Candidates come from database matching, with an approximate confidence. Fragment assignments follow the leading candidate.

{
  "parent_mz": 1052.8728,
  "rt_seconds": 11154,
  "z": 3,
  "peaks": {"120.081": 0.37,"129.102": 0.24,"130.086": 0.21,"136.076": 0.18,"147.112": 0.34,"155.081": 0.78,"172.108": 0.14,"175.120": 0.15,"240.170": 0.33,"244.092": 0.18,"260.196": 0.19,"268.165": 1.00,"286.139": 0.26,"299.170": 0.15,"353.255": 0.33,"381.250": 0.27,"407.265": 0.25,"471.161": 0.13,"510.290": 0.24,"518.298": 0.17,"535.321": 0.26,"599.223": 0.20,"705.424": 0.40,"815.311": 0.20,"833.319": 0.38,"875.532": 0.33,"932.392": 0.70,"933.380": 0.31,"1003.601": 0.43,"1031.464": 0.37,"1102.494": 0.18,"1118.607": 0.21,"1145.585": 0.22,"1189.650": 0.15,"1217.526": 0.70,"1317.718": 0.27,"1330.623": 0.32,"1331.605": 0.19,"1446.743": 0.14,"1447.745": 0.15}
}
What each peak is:
y1 +K 147.112
y2 +L 260.196
y3 +F 407.265
y4 +Q 535.321
y4²⁺ 268.165
y6 +GI 705.424
y8 +GL 875.532
y10 +GA 1003.601
y11 +D 1118.607
y12 +A 1189.650
y14 +GA 1317.718
y15 +E 1446.743
b4 471.161
b5 +Q 599.223
b7 +SF 833.319
b8 +V 932.392
b9 +V 1031.464
b10 +A 1102.494
b11 +D 1217.526
b12 +I 1330.623
y1-H2O 129.102
y1-NH3 130.086
y4-NH3 518.298
b7-H2O 815.311
internal-PG 155.081
internal-ADG 244.092
internal-VAD 286.139
internal-GIQ 299.170
internal-IPGL 381.250
internal-PGLIE 510.290
imm F 120.081
y15 iso1 1447.745
Leading candidate: MDSHQSFVVADIPGLIEGAADGAGLGIQFLK, probability 99%
Chemical formula: C141H222N36O44S | Calculated monoisotopic mass: 3155.5961 Da | Matched intensity: 85% | Cleavages seen: 19 of 30 | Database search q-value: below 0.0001 | Protein: GTPase Obg (obg, B4F2A8) | Protein's organism: Proteus mirabilis | Stretches of unproven order: M1-H4, S6-F7, P13-I16, G18-A19, G22-A23, G24-L25, G26-I27

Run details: Organisms in this study: Candida albicans and Proteus mirabilis HI4320. The sample: strain: HI4320; medium: KBM cell culture medium; treatment: none (unconditioned medium); time: 5 h. The peptides come from proteins digested with trypsin. The mass spectrometer was Q Exactive HF.